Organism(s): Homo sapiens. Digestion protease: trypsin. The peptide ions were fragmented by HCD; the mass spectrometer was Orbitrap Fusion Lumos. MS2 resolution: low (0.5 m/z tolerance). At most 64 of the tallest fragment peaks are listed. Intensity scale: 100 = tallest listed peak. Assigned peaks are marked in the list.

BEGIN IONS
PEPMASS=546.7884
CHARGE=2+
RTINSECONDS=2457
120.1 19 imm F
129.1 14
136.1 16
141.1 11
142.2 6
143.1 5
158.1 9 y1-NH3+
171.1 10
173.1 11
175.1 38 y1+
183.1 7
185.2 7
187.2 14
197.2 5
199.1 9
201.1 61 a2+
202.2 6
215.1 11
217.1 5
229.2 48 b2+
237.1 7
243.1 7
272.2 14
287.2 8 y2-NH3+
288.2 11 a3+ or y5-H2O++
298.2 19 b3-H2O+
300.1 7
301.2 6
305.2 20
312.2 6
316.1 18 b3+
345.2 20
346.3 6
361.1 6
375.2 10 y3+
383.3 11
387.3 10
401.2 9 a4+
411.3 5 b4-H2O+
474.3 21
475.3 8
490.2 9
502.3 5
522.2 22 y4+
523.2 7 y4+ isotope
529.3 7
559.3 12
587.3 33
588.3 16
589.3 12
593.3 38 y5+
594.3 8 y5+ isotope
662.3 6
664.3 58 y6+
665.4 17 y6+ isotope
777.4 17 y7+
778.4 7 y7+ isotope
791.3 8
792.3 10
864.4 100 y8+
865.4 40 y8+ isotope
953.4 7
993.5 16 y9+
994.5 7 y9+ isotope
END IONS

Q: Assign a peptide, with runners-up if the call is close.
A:
1. VESLAAFAER (prob. 99%)